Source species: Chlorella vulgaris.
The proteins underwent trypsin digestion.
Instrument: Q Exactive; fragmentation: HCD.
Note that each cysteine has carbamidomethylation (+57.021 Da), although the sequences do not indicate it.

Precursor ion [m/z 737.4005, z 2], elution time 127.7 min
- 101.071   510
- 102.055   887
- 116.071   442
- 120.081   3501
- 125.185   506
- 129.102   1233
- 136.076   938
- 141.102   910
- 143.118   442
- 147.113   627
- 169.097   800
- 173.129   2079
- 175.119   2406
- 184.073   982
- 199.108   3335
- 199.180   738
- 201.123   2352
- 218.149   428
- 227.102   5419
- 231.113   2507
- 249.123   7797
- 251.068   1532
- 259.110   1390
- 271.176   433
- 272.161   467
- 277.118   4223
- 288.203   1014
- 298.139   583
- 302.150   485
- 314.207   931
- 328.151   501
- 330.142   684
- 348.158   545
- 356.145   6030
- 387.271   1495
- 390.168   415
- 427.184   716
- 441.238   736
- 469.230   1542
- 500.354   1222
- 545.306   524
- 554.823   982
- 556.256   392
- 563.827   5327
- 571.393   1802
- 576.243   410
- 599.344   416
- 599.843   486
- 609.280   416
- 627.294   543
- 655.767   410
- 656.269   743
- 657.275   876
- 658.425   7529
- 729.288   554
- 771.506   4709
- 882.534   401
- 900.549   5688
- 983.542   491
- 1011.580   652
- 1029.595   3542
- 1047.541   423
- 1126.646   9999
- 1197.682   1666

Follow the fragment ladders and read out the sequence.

The neutral mass of the precursor (m/z 737.4005, 2+) is 1472.786 Da.

y series, read from the C-terminus, starting from water plus a proton (19.018):
y1 175.119: +156.101 = R
y2 288.203: +113.084 = L/I
y3 387.271: +99.068 = V
y4 500.354: +113.083 = L/I
y5 571.393: +71.039 = A
y6 658.425: +87.032 = S
y7 771.506: +113.081 = L/I
y8 900.549: +129.043 = E
y9 1029.595: +129.046 = E
y10 1126.646: +97.051 = P
y11 1197.682: +71.036 = A
Taking the last y ion from MH+ leaves 276.11 = possibly E + F (order not shown)

b series, reading in from the N-terminus, initial value a proton (1.007):
b2 277.118: +276.111 = possibly E + F (order not shown)
b3 348.158: +71.040 = A

Result: [276.111 Da]APEELSALVLR, incomplete where a mass is shown. Leu and Ile weigh the same, so both are written L.

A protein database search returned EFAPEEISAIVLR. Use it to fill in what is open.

EF weighs 276.111, for the gap of 276.111.
The whole peptide comes to 1472.787 Da, against 1472.786 measured.

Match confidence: 0.99
Assignments:
102.055 a1
120.081 F immonium
141.102 int AP-28
169.097 int AP
173.129 int IS-28
175.119 y1
199.108 int PE-28
201.123 int IS
227.102 int PE
249.123 a2
259.110 b2-18
271.176 y2-17
272.161 int ISA
277.118 b2
288.203 y2
298.139 int APE
330.142 b3-18
348.158 b3
356.145 int PEE
387.271 y3
427.184 int APEE
469.230 int PEEI
500.354 y4
554.823 y10-18^2+
563.827 y10^2+
571.393 y5
599.344 y11^2+
599.843 y11^2+ M+1
627.294 int PEEISA
658.425 y6
771.506 y7
882.534 y8-18
900.549 y8
1011.580 y9-18
1029.595 y9
1126.646 y10
1197.682 y11